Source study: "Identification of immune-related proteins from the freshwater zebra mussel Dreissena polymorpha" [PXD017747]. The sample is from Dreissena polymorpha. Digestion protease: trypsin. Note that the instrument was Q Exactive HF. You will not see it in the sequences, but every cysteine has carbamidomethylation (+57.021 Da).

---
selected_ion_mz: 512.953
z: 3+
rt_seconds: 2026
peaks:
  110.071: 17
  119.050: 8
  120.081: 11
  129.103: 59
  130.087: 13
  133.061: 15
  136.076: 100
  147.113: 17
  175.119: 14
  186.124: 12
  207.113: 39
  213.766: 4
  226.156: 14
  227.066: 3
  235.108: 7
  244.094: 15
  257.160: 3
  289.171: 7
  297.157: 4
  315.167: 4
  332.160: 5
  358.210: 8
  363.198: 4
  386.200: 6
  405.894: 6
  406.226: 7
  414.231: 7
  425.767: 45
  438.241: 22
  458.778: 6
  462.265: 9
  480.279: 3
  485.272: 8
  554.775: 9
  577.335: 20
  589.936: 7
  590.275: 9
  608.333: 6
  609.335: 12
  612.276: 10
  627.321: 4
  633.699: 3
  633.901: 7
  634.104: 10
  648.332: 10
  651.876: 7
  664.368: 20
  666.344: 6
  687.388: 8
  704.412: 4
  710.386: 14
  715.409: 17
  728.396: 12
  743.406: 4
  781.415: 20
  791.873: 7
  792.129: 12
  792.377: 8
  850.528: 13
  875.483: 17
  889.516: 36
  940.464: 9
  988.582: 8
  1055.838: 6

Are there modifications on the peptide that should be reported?
No modification to report.

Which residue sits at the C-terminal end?
Lysine (K).

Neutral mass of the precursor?
1535.837 Da, found by subtracting 1.00728 from the m/z and multiplying the difference by 3.

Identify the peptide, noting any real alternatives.
1) YAGKEVPKSPFSVK	near certain, 99%

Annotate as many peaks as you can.
147.113 is y1 | 480.279 is y4 | 577.335 is y5 | 289.171 is y5(2+) | 664.368 is y6 | 889.516 is y8 | 988.582 is y9 | 651.876 is y12(2+) | 687.388 is y13(2+) | 235.108 is b2 | 648.332 is b6 | 129.103 is y1-18 | 130.087 is y1-17 | 207.113 is a2 | 257.160 is int AGK | 297.157 is int GKE-18 | 315.167 is int GKE | 332.160 is int SPF | 120.081 is imm. F | 136.076 is imm. Y

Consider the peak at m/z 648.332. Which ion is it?
The identity of the m/z 648.332 peak is b6: the first 6 residues (YAGKEV), charge 1+.

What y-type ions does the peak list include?
y1, y4, y5, y6, y8, y9, y12 and y13.

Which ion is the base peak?
The m/z 136.076 peak is imm. Y, meaning the immonium ion of tyrosine.